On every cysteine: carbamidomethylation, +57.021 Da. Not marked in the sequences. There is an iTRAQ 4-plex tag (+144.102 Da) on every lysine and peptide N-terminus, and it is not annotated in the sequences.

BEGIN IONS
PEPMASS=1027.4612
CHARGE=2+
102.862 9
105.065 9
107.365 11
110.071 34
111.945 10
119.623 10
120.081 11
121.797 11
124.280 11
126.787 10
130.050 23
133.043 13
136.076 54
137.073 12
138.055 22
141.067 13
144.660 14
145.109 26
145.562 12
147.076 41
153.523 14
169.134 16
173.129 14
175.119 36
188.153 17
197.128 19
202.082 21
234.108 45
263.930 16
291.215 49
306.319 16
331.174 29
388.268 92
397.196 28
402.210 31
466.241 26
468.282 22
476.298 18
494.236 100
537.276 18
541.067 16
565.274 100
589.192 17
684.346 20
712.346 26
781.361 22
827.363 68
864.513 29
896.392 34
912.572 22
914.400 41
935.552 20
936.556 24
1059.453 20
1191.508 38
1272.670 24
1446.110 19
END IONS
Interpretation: GEYAFDSYNINSISDSQ, probability 0.99
Modifications: only the fixed ones | Precursor error: +2.1 ppm | Cleavages seen: 9 of 16 | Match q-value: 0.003 | Protein match: Alpha-2-macroglobulin-like protein 1 (A2ml1, Q3UU35) | Residues: 1440-1456 | Taxon: Mus musculus
Fragment assignments: 494.236 -> b3; 565.274 -> b4; 827.363 -> b6; 136.076 -> immonium Y; 234.108 -> y2; 914.400 -> b7; 147.076 -> y1; 1191.508 -> b9; 896.392 -> b7-H2O; 331.174 -> b2; 712.346 -> b5; 466.241 -> a3; 145.109 -> whole tag; 130.050 -> y1-NH3; 202.082 -> internal NS; 1059.453 -> b8-H2O; 684.346 -> a5; 537.276 -> a4; 120.081 -> immonium F

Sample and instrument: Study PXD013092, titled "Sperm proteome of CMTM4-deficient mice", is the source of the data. Sample source (organism): Mus musculus. Experimental condition: material: sperm; itraq mix: Cmtm4 knockout and wild type. Digestion was done with trypsin. The measurements were made on Q Exactive.